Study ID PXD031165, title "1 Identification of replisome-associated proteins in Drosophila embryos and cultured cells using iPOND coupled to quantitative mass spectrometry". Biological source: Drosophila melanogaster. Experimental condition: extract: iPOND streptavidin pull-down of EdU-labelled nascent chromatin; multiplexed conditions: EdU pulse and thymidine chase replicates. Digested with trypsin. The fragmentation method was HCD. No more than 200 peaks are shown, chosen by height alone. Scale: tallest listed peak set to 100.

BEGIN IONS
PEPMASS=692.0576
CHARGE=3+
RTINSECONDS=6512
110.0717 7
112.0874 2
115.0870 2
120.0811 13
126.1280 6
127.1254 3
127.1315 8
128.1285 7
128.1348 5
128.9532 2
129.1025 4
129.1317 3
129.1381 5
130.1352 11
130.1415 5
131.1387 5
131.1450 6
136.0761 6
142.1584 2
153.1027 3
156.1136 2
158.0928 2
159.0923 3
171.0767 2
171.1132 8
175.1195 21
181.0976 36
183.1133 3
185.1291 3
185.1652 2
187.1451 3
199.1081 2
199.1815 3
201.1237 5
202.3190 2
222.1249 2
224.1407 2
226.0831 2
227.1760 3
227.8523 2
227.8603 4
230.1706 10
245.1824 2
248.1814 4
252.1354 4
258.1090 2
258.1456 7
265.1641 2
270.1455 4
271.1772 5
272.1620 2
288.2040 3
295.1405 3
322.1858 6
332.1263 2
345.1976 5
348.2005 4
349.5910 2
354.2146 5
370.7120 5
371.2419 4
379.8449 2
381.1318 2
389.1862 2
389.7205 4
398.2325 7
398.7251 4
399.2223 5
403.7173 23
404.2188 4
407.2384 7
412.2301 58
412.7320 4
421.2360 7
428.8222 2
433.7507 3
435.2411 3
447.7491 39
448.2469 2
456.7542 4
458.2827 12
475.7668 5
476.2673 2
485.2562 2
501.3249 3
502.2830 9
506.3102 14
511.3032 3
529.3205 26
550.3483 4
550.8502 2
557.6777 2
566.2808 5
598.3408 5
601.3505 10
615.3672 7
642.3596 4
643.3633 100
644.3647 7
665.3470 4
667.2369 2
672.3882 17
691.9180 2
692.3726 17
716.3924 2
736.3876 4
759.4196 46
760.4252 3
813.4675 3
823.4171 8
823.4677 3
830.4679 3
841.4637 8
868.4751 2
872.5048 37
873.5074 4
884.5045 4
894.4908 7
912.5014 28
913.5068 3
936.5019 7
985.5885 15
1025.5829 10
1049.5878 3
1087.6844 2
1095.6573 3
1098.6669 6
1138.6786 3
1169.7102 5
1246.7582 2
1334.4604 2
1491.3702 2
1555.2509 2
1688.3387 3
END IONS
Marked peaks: 175.1195 is y_1+ +R; 288.2040 is y_2+ +L; 435.2411 is y_3+ +M[Oxidation]; 566.2808 is y_4+ +M; 665.3470 is y_5+ +V; 736.3876 is y_6+ +A; 823.4171 is y_7+ +S; 936.5019 is y_8+ +L; 1049.5878 is y_9+ +L; 345.1976 is b_1+ +[TMT6plex]-D; 458.2827 is b_2+ +L; 529.3205 is b_3+ +A; 643.3633 is b_4+ +N; 841.4637 is b_6+ +PT; 912.5014 is b_7+ +A; 1025.5829 is b_8+ +L; 1138.6786 is b_9+ +L; 158.0928 is y_1-NH3+; 271.1772 is y_2-NH3+; 371.2419 is y_3-CH4SO+; 502.2830 is y_4-CH4SO+; 601.3505 is y_5-CH4SO+; 672.3882 is y_6-CH4SO+; 759.4196 is y_7-CH4SO+; 872.5048 is y_8-CH4SO+; 985.5885 is y_9-CH4SO+; 1098.6669 is y_10-CH4SO+; 1169.7102 is y_11-CH4SO+; 894.4908 is b_7-H2O+; 501.3249 is a_3+; 615.3672 is a_4+; 813.4675 is a_6+; 884.5045 is a_7+; 252.1354 is int. PTA-H2O; 258.1456 is int. SAV; 270.1455 is int. PTA; 272.1620 is int. LSA; 389.1862 is int. SAVM; 112.0874 is imm(R-NH3); 230.1706 is intact tag; 126.1280 is reporter ion; 127.1254 is reporter ion; 127.1315 is reporter ion; 128.1285 is reporter ion; 128.1348 is reporter ion; 129.1317 is reporter ion; 129.1381 is reporter ion; 130.1352 is reporter ion; 130.1415 is reporter ion; 131.1387 is reporter ion; 131.1450 is reporter ion; 644.3647 is b_4+ iso1; 760.4252 is y_7-CH4SO+ iso1; 873.5074 is y_8-CH4SO+ iso1; 913.5068 is b_7+ iso1
Suggested sequence: [TMT6plex]-DLANPTALLLSAVMM[Oxidation]LR - 90%; else [TMT6plex]-DLANPTALLLSAVM[Oxidation]MLR - 10%
PTMs: a TMT 6/10/11-plex tag on the N-terminus and oxidation on M15
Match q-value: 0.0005
From protein: Probable isocitrate dehydrogenase [NAD] subunit alpha, mitochondrial (Idh3a, Q9VWH4)
Position in protein: 315-331
Stretches of unproven order: P5-T6